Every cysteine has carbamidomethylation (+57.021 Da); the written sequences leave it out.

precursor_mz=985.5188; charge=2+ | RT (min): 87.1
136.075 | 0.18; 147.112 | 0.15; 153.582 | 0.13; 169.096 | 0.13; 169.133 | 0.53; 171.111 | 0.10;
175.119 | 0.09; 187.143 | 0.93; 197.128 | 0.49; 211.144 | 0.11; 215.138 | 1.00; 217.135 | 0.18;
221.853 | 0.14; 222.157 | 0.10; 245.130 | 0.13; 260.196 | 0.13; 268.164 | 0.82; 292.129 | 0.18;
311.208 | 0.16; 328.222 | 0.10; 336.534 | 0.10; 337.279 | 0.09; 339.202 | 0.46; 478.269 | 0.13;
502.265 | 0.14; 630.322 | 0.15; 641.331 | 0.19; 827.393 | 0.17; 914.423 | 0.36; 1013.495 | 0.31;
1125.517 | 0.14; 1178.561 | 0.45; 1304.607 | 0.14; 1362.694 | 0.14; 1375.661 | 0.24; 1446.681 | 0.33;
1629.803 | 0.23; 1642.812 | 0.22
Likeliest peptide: TLLPVAAYQVSGEYSMIK
P(correct): 99%
Modifications: none
Chemical formula: C90H144N20O27S
Calculated monoisotopic mass: 1969.0231 Da
Precursor mass error: -0.0 ppm
Backbone bonds with an ion: 12 of 17
Protein's organism: Nitrospira moscoviensis
Stretches of unproven order: T1-L2, P4-V5, Y8-Q9, G12-E13, S15-M16
Annotation:
- y1, 147.112
- y2, 260.196
- y4, 478.269
- y5, 641.331
- y7, 827.393
- y8, 914.423
- y9, 1013.495
- y11, 1304.607
- y12, 1375.661
- y13, 1446.681
- y15, 1642.812
- b2, 215.138
- b3, 328.222
- b2-H2O, 197.128
- a2, 187.143
- internal VA, 171.111
- internal LP, 211.144
- internal MI-CO, 217.135
- internal MI, 245.130
- internal PVA, 268.164
- internal YQ, 292.129
- internal PVAA, 339.202
- internal PVAAY, 502.265
- internal PVAAYQ, 630.322
- imm Y, 136.075

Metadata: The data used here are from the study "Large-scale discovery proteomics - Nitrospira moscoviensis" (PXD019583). Sample species: Nitrospira moscoviensis. Protein digestion was performed with trypsin. The experiment used Q Exactive as its mass spectrometer.